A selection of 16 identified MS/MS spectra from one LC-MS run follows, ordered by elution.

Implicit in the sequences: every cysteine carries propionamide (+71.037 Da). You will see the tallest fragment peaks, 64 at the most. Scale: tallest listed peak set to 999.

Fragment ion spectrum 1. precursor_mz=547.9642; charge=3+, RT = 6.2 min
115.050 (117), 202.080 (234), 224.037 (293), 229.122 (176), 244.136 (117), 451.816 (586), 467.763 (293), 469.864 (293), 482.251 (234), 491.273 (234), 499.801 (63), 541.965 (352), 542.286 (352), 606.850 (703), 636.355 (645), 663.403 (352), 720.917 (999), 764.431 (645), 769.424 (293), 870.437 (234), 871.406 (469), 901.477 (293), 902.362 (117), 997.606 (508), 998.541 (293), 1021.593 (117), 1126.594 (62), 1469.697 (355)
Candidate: NSDIITPHKHPNIR 90%
Intensity explained: 48%; Bonds covered: 5 of 13; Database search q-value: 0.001; Organism: Dicentrarchus labrax; Order not shown by the fragments: I5-K9, H10-R14
Fragment annotation: [(202.080, "b2"), (491.273, "y8-NH3++"), (541.965, "prec-H2O+++"), (542.286, "prec-NH3+++"), (606.850, "y10++"), (636.355, "y5"), (663.403, "y11++"), (720.917, "y12++"), (764.431, "y13++")]

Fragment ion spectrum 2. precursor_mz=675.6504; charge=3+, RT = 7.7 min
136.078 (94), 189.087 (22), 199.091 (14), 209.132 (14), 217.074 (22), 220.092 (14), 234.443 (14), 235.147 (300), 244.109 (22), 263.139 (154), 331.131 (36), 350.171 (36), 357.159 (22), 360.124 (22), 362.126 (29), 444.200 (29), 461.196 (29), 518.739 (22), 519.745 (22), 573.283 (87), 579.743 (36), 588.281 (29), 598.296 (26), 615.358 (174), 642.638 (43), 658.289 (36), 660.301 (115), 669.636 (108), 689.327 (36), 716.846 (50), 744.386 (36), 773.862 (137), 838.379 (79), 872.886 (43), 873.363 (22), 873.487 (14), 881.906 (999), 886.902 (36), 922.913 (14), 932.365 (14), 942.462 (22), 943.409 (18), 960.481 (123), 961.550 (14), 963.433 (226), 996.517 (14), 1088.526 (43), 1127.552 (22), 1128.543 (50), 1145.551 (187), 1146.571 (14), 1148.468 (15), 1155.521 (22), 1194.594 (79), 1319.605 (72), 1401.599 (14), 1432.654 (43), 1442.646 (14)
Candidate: VYSENLCGQSEEPRQSK 99%
Intensity explained: 80%; Bonds covered: 11 of 16; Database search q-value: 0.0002; Organism: Dicentrarchus labrax; Order not shown by the fragments: S10-E11, P13-K17
Fragment annotation: [(136.078, "imm Y"), (235.147, "a2"), (263.139, "b2"), (350.171, "b3"), (461.196, "b4-H2O"), (573.283, "y10++"), (615.358, "y5"), (660.301, "y11++"), (669.636, "prec-H2O+++"), (689.327, "b6-NH3"), (716.846, "y12++"), (744.386, "y6"), (773.862, "y13++"), (838.379, "y14++"), (872.886, "y15-H2O++"), (881.906, "y15++"), (942.462, "y8-H2O"), (960.481, "y8"), (963.433, "y16++"), (1088.526, "y9"), (1127.552, "y10-H2O"), (1128.543, "y10-NH3"), (1145.551, "y10"), (1319.605, "y11")]

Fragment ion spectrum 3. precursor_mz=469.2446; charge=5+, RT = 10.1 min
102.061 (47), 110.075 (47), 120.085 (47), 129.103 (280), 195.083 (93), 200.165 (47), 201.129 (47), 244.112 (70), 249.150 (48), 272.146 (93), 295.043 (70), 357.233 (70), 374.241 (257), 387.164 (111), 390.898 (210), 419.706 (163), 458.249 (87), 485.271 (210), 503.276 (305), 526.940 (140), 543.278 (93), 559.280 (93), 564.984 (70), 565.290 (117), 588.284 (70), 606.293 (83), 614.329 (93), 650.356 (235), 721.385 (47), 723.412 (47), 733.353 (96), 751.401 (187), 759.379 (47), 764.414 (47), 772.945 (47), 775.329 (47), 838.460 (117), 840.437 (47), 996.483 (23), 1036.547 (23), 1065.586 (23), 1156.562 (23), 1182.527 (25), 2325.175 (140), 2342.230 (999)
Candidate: HGGYKPTDKHKTDLNFENLK 90%
Intensity explained: 31%; Bonds covered: 6 of 19; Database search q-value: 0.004; Organism: Dicentrarchus labrax; Order not shown by the fragments: H1-K5, P6-D13, N18-K20
Fragment annotation: [(129.103, "y1-H2O"), (374.241, "y3"), (485.271, "y4-H2O"), (503.276, "y4"), (526.940, "b14+++"), (543.278, "b5"), (650.356, "y5"), (733.353, "b13++")]

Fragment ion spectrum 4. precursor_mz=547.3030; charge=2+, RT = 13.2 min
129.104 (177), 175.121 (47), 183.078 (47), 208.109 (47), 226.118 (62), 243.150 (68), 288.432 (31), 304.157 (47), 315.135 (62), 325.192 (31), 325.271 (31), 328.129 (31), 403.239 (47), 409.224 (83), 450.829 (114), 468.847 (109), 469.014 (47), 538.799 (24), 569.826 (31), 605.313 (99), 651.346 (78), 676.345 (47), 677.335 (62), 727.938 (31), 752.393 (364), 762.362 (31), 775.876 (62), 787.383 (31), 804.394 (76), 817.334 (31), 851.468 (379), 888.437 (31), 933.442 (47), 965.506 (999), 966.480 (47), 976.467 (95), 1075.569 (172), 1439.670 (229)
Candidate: KNVTLEFSR 99%
Intensity explained: 53%; Bonds covered: 6 of 8; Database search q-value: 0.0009; Order not shown by the fragments: L5-E6, F7-S8
Fragment annotation: [(175.121, "y1"), (226.118, "b2-NH3"), (243.150, "b2"), (325.192, "b3-NH3"), (409.224, "y3"), (538.799, "prec-NH3++"), (651.346, "y5"), (752.393, "y6"), (851.468, "y7"), (965.506, "y8")]

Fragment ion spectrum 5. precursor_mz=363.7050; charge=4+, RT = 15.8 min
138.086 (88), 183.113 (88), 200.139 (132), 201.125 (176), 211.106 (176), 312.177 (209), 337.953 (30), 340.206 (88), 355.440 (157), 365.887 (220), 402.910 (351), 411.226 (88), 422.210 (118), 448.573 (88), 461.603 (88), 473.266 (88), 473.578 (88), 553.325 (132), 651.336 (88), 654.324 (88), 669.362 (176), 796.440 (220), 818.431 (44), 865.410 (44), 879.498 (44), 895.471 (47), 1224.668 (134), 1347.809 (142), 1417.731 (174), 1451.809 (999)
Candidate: NLEVTVKDLQHR 90%
Intensity explained: 27%; Bonds covered: 5 of 11; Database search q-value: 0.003; Order not shown by the fragments: N1-L2, V4-V6, K7-D8, L9-Q10, H11-R12
Fragment annotation: [(200.139, "a2"), (211.106, "b2-NH3"), (312.177, "y2"), (365.887, "y9+++"), (553.325, "y4"), (796.440, "y6"), (1224.668, "y10")]

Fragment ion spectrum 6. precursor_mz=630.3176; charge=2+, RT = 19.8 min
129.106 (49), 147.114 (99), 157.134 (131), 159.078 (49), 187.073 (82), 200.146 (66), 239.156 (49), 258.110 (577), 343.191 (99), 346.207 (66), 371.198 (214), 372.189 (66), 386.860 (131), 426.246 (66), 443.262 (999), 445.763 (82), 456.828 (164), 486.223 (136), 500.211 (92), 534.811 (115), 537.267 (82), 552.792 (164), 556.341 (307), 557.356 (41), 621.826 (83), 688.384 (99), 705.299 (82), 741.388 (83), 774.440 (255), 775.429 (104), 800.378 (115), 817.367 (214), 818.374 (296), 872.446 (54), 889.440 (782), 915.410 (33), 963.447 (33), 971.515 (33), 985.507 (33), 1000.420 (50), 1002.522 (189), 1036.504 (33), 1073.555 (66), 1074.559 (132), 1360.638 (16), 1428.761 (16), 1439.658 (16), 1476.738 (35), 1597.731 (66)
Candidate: GEAIDSMIPAQK 99%
Intensity explained: 56%; Bonds covered: 8 of 11; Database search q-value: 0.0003; Organism: Dicentrarchus labrax; Order not shown by the fragments: G1-E2, S6-M7, A10-Q11
Fragment annotation: [(147.114, "y1"), (159.078, "a2"), (187.073, "b2"), (258.110, "b3"), (346.207, "y3"), (371.198, "b4"), (443.262, "y4"), (486.223, "b5"), (556.341, "y5"), (817.367, "b8"), (889.440, "y8"), (985.507, "y9-NH3"), (1002.522, "y9"), (1073.555, "y10")]

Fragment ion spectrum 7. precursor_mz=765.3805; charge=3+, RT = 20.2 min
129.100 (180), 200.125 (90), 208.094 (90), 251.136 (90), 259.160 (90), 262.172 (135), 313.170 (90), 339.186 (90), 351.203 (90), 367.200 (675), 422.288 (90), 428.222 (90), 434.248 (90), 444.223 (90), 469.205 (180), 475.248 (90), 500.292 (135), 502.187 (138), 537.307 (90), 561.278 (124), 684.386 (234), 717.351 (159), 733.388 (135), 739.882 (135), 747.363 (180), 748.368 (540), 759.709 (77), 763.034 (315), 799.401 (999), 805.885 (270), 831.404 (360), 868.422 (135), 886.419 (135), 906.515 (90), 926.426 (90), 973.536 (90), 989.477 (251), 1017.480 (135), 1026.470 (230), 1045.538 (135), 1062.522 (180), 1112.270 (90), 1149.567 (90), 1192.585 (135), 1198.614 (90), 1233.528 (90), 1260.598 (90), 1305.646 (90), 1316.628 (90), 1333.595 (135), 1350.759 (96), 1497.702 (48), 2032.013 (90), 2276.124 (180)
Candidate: NSQRVVDSMQSTLDSEVRSR 90%
Intensity explained: 50%; Bonds covered: 7 of 19; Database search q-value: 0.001; Order not shown by the fragments: N1-V6, S8-M9, S11-T12, L13-D14, S15-E16, V17-R20
Fragment annotation: [(259.160, "y4++"), (367.200, "y6++"), (500.292, "y4-NH3"), (684.386, "b6"), (733.388, "y6"), (748.368, "y13++"), (759.709, "prec-NH3+++"), (799.401, "b7"), (805.885, "y14++"), (831.404, "y7-NH3"), (868.422, "b8-H2O"), (989.477, "a9"), (1017.480, "b9"), (1045.538, "y9-NH3"), (1149.567, "y10"), (1260.598, "y11-NH3"), (1333.595, "b12")]

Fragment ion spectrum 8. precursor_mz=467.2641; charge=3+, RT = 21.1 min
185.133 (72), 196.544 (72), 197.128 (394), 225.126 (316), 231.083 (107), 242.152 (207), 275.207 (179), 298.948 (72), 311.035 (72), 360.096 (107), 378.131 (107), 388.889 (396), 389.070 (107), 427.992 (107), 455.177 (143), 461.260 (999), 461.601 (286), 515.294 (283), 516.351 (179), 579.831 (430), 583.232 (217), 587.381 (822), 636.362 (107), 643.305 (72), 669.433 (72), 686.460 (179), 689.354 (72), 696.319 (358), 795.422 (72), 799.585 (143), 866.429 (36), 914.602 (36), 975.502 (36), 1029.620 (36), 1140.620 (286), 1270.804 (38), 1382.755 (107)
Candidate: QLEDDLVALQKK 99%
Intensity explained: 64%; Bonds covered: 7 of 11; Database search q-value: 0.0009; Order not shown by the fragments: D4-L6, L9-Q10
Fragment annotation: [(225.126, "b2-NH3"), (242.152, "b2"), (275.207, "y2"), (461.260, "prec-H2O+++"), (515.294, "y9++"), (516.351, "y4"), (579.831, "y10++"), (583.232, "b5-H2O"), (587.381, "y5"), (636.362, "y11++"), (669.433, "y6-NH3"), (686.460, "y6"), (696.319, "b6-H2O"), (866.429, "b8-H2O"), (1140.620, "y10-H2O")]

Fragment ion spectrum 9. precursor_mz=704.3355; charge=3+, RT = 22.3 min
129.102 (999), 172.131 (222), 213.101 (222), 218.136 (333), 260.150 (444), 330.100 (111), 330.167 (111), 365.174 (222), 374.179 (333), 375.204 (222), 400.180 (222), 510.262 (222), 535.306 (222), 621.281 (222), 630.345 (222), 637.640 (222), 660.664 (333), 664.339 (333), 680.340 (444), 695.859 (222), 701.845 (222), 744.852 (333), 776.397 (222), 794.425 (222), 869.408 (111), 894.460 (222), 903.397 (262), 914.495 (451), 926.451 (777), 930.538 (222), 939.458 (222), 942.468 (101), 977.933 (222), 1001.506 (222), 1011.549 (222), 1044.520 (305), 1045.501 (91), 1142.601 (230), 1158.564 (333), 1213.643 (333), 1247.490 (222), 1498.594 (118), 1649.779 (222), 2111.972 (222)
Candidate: MKNSYEESLDHLETMKR 85%
Intensity explained: 14%; Bonds covered: 5 of 16; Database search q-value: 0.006; Organism: Dicentrarchus labrax; Order not shown by the fragments: M1-N3, S4-S8, L9-D10, H11-L12, T14-R17
Fragment annotation: [(374.179, "b3"), (535.306, "y4"), (664.339, "y5"), (869.408, "y14++"), (914.495, "y7"), (1142.601, "y9")]

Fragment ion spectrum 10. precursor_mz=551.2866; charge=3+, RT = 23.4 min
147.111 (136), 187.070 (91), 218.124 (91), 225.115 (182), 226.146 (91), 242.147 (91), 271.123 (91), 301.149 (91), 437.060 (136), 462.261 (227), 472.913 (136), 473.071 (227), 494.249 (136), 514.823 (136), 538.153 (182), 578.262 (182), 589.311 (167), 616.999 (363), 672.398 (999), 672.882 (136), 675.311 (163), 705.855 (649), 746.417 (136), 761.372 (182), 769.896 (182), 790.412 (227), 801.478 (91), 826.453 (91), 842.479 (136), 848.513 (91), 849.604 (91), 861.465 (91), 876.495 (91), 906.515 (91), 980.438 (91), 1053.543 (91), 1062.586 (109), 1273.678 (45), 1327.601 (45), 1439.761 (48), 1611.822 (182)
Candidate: LQGGKDFSM(+15.99)PLTVSR 90%
Intensity explained: 36%; Bonds covered: 4 of 14; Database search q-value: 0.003; Order not shown by the fragments: L1-Q2, G3-D6, F7-M9, P10-L11, T12-R15
Fragment annotation: [(242.147, "b2"), (301.149, "internal-GKD"), (462.261, "y4"), (672.398, "y6"), (705.855, "y13++"), (761.372, "y14-NH3++"), (980.438, "b9"), (1053.543, "y9")]

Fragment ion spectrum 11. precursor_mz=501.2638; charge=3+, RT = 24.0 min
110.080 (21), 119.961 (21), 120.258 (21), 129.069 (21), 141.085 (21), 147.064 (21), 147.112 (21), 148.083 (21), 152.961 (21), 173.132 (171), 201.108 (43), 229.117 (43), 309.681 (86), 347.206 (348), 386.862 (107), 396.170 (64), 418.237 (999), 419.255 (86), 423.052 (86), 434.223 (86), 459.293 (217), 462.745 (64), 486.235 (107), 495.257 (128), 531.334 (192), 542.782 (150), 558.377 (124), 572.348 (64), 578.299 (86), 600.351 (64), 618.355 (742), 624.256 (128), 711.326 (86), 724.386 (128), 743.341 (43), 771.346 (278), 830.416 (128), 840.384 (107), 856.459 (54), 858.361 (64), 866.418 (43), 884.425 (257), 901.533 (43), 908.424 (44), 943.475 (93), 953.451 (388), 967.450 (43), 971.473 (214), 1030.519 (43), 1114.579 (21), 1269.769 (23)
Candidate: GNSHVEFLSIAATR 90%
Intensity explained: 66%; Bonds covered: 6 of 13; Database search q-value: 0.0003; Organism: Dicentrarchus labrax; Order not shown by the fragments: G1-H4, V5-F7, A12-R14
Fragment annotation: [(201.108, "y4-NH3++"), (309.681, "y6++"), (347.206, "y3"), (396.170, "b4"), (418.237, "y4"), (486.235, "b9++"), (495.257, "prec-H2O+++"), (531.334, "y5"), (542.782, "b10++"), (578.299, "b11++"), (600.351, "y6-H2O"), (618.355, "y6"), (771.346, "b7"), (866.418, "b8-H2O"), (884.425, "b8"), (943.475, "a9"), (953.451, "b9-H2O"), (971.473, "b9")]

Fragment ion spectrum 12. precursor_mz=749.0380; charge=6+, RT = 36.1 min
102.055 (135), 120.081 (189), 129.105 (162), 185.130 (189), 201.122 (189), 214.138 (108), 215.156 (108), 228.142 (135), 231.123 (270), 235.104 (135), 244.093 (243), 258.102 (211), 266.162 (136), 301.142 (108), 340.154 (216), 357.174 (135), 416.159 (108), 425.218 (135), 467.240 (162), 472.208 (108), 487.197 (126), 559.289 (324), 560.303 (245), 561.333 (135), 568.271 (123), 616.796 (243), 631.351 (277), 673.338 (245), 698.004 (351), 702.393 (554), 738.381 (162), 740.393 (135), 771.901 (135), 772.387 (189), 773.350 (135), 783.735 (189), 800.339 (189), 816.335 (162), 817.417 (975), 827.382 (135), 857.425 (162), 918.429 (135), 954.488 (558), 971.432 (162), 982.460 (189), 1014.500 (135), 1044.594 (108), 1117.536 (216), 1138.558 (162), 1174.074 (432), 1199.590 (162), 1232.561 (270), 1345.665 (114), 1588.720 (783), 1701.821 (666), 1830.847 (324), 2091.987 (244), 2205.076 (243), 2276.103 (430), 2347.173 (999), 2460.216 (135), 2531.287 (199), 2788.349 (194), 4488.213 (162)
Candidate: KHEAFESDLAAHQDRVEQIAAIAQELNELDYHDAATVNAR 90%
Intensity explained: 69%; Bonds covered: 19 of 39; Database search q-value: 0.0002; Order not shown by the fragments: K1-H2, E3-A11, H12-E17, N27-E28, A35-R40
Fragment annotation: [(102.055, "imm E"), (120.081, "imm F"), (185.130, "internal-LA"), (201.122, "internal-TV"), (244.093, "internal-QD"), (266.162, "b2"), (357.174, "internal-VEQ"), (416.159, "internal-DYH"), (472.208, "internal-NELD"), (487.197, "internal-YHDA"), (616.796, "y11++"), (631.351, "y6"), (673.338, "y12++"), (698.004, "b18+++"), (702.393, "y7"), (817.417, "y8"), (954.488, "y9"), (971.432, "y17-NH3++"), (982.460, "b17++"), (1117.536, "y10"), (1138.558, "b20++"), (1174.074, "b21++"), (1199.590, "b11"), (1232.561, "y11"), (1345.665, "y12"), (1588.720, "y14"), (1701.821, "y15"), (1830.847, "y16"), (2091.987, "b18"), (2205.076, "b19"), (2276.103, "b20"), (2347.173, "b21"), (2460.216, "b22"), (2531.287, "b23"), (2788.349, "b25")]

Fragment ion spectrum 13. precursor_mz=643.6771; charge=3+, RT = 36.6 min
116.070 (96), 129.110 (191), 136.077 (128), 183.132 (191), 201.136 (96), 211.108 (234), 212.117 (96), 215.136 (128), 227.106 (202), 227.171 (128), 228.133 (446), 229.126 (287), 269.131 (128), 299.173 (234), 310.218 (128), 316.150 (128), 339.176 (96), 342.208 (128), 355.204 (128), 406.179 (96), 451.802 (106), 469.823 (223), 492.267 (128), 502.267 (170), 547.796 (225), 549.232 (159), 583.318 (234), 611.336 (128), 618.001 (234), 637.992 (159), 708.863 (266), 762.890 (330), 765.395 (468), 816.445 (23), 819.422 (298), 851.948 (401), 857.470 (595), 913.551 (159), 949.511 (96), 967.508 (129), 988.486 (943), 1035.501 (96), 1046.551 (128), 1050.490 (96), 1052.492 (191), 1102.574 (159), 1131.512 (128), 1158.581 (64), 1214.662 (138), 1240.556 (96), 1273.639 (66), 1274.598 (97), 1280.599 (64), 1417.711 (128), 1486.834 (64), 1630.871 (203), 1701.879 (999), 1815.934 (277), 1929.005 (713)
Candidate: LNATISDLIMGNTYKFK 90%
Intensity explained: 45%; Bonds covered: 7 of 16; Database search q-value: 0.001; Order not shown by the fragments: S6-D7, M10-K17
Fragment annotation: [(136.077, "imm Y"), (211.108, "b2-NH3"), (228.133, "b2"), (299.173, "b3"), (316.150, "internal-ISD"), (583.318, "b6-NH3"), (637.992, "prec-NH3+++"), (708.863, "y12++"), (765.395, "y13++"), (988.486, "y8"), (1214.662, "y10"), (1630.871, "y14"), (1701.879, "y15"), (1815.934, "y16"), (1929.005, "prec")]

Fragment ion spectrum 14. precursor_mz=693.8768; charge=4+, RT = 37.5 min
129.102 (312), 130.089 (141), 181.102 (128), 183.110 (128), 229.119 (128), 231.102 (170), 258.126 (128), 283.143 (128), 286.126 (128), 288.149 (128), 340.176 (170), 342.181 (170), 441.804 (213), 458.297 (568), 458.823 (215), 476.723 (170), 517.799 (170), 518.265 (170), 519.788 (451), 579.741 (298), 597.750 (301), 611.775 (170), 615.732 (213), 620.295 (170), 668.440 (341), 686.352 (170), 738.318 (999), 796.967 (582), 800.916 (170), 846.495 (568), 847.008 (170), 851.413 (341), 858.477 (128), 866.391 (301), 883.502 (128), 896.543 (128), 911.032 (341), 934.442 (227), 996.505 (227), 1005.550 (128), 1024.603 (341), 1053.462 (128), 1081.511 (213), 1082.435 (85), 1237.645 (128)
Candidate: IHNNDSGLTEVNLNNIKDIPIPTLK 90%
Intensity explained: 50%; Bonds covered: 9 of 24; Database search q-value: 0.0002; Organism: Dicentrarchus labrax; Order not shown by the fragments: I1-G7, N12-K17, P20-I21, P22-K25
Fragment annotation: [(129.102, "y1-H2O"), (130.089, "y1-NH3"), (229.119, "internal-EV"), (342.181, "internal-NLN"), (458.297, "y4"), (476.723, "b9++"), (668.440, "y6"), (738.318, "b7"), (796.967, "y14++"), (846.495, "y15++"), (851.413, "b8"), (896.543, "y8"), (911.032, "y16++"), (934.442, "b9-H2O"), (996.505, "b18++"), (1081.511, "b10")]

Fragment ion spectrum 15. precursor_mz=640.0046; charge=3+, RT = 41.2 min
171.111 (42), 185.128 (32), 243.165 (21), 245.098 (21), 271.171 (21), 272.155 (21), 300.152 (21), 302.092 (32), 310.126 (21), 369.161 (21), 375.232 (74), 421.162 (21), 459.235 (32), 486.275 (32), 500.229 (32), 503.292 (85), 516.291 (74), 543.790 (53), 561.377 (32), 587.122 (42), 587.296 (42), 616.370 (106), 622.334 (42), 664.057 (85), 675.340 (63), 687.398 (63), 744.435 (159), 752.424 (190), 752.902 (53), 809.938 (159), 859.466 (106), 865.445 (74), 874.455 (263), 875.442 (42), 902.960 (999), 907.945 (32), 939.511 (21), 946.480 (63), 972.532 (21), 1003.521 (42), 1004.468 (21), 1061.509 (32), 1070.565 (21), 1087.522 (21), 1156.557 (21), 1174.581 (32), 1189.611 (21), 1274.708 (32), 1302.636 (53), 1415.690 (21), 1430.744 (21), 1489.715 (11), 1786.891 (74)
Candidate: IGEDFIRDLDQLQSLR 99%
Intensity explained: 74%; Bonds covered: 11 of 15; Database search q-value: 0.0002; Order not shown by the fragments: F5-I6, R7-D8, S14-R16
Fragment annotation: [(171.111, "b2"), (271.171, "y2-NH3"), (272.155, "a3"), (300.152, "b3"), (375.232, "y3"), (486.275, "y4-NH3"), (503.292, "y4"), (616.370, "y5"), (622.334, "y10++"), (675.340, "b6"), (744.435, "y6"), (752.424, "y12++"), (809.938, "y13++"), (859.466, "y7"), (865.445, "y14-H2O++"), (874.455, "y14++"), (902.960, "y15++"), (946.480, "b8"), (972.532, "y8"), (1070.565, "y9-NH3"), (1156.557, "b10-H2O"), (1174.581, "b10"), (1302.636, "b11"), (1415.690, "b12"), (1786.891, "y15-H2O")]

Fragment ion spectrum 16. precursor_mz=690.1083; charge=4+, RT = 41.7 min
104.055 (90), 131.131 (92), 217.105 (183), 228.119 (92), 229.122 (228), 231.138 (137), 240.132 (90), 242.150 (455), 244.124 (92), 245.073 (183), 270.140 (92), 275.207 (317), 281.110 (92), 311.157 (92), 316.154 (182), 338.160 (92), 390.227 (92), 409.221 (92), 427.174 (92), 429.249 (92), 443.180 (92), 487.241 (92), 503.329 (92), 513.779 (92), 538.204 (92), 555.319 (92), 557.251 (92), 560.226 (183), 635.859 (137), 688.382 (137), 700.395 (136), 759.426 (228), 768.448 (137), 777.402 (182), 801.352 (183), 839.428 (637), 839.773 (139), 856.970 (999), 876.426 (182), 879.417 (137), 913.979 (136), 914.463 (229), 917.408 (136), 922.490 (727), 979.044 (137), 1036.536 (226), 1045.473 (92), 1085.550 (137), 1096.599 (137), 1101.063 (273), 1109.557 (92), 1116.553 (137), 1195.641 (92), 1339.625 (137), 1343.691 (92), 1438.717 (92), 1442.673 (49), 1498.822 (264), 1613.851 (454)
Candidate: LQSEVEDLMVDVERANGLAANLDKK 99%
Intensity explained: 56%; Bonds covered: 12 of 24; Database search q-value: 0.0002; Order not shown by the fragments: L1-Q2, S3-V5, R14-L18, A19-D23
Fragment annotation: [(104.055, "imm M"), (242.150, "b2"), (275.207, "y2"), (513.779, "y10-NH3++"), (635.859, "y12++"), (700.395, "y13++"), (759.426, "y7"), (801.352, "b7"), (839.428, "y23+++"), (856.970, "y16++"), (913.979, "y17-NH3++"), (914.463, "b8"), (922.490, "y17++"), (979.044, "y18++"), (1036.536, "y19++"), (1045.473, "b9"), (1096.599, "y11-H2O"), (1101.063, "y20++"), (1498.822, "y14"), (1613.851, "y15")]

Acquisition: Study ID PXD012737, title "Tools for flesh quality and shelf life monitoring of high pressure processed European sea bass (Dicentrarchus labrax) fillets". The sample originates from Dicentrarchus labrax. The study tests how high pressure processing (600 MPa, 25 °C, 5 min) affects the quality and shelf life of European sea bass fillets stored at 2 °C, compared with unprocessed control fillets. Label-free SWATH-MS proteomics was run on pooled myofibrillar and sarcoplasmic protein extracts from control and processed fillets after short-term and long-term storage. Recorded for this sample: run type: pooled QC. Digestion protease: trypsin. MS instrument: TripleTOF 5600.